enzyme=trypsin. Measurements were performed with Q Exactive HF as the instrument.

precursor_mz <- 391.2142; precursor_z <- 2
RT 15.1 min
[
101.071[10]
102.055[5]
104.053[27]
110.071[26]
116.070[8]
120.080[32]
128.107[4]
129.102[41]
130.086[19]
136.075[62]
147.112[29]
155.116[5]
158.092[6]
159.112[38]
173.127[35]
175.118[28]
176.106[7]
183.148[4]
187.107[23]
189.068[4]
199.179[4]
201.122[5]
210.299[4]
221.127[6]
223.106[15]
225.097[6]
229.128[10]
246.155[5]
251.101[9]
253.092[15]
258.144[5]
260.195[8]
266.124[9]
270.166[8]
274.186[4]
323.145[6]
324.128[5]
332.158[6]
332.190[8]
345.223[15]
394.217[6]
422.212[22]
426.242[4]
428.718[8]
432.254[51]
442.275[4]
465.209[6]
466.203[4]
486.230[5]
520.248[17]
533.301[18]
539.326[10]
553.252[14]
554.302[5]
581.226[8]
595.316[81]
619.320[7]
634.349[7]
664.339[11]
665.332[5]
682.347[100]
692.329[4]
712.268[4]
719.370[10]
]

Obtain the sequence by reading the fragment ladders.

The precursor ion (m/z 391.2142, charge 2+) has a neutral mass of 780.414 Da.

The y-ion series, read from the C-terminus, with a start of 19.018 (water plus a proton):
y1 175.118: +156.100 = R
y2 246.155: +71.037 = A
y3 345.223: +99.068 = V
y4 432.254: +87.031 = S
y5 595.316: +163.062 = Y
y6 682.347: +87.031 = S
From: last y ion; to: whole peptide (MH+); difference: 99.07 = V

For the matched peptide, VSYSVAR, the calculated mass is 780.413 Da.

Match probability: 99%
Interpreted peaks:
- 136.075: imm Y
- 158.092: y1-NH3+
- 159.112: a2+
- 175.118: y1+
- 187.107: b2+
- 223.106: int. SY-CO
- 229.128: y2-NH3+
- 246.155: y2+
- 251.101: int. SY
- 258.144: int. SVA
- 332.158: b3-H2O+
- 345.223: y3+
- 432.254: y4+
- 595.316: y5+
- 664.339: y6-H2O+
- 682.347: y6+